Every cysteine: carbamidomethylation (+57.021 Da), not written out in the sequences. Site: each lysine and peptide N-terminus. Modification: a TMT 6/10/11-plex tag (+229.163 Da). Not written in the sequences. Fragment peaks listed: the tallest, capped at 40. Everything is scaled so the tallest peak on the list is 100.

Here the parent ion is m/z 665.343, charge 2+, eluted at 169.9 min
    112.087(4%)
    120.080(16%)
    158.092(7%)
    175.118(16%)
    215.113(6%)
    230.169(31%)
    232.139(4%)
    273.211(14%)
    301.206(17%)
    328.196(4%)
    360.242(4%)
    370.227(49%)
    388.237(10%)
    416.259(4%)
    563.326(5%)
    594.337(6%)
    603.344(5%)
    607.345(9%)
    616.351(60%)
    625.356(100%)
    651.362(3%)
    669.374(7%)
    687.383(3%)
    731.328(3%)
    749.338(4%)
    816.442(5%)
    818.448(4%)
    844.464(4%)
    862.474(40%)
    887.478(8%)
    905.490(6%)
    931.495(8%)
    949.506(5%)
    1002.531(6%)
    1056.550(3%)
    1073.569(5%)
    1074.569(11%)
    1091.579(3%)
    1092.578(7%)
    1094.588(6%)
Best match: AS[Phospho]PTTFALGR
Est. probability: 98%
Modified residues: phosphorylation on S2
Molecular formula: C53[13C]4H94N14[15N]O19P
Calculated monoisotopic mass: 1328.6693 Da
Species: Chlamydomonas reinhardtii
Order taken from the database: P3-T5, A7-L8
Peak annotations: 112.087 is R-NH3 immonium; 120.080 is F immonium; 158.092 is y1-NH3; 175.118 is y1; 215.113 is y2-NH3; 230.169 is whole tag; 232.139 is y2; 273.211 is a1; 301.206 is b1; 328.196 is y3-NH3; 370.227 is b2-H3PO4; 416.259 is y4; 563.326 is y5; 616.351 is precursor-H3PO4++; 669.374 is b5-H3PO4; 749.338 is b5-H2O; 816.442 is b6-H3PO4; 844.464 is y8-H2O; 862.474 is y8; 887.478 is b7-H3PO4; 931.495 is y9-H3PO4

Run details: Source species: Chlamydomonas reinhardtii. Experimental condition: method: TMT 6-plex, Q Exactive Plus. Proteolysis: trypsin. The fragments were produced by HCD.